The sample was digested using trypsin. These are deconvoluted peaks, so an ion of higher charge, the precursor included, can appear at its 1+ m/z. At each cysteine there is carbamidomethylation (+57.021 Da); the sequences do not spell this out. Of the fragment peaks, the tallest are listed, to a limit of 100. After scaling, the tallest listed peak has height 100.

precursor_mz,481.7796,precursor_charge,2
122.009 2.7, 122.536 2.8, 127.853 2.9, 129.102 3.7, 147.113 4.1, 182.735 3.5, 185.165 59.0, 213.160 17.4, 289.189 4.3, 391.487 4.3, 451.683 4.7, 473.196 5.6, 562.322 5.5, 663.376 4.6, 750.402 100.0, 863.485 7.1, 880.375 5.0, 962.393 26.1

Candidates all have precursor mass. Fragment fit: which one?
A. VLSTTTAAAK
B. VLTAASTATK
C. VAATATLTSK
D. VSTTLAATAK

A

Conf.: confident
Ions assigned: y1 (147.113), y3 (289.189), y6 (562.322), y7 (663.376), y8 (750.402), y9 (863.485), b2 (213.160), y1-H2O (129.102), a2 (185.165)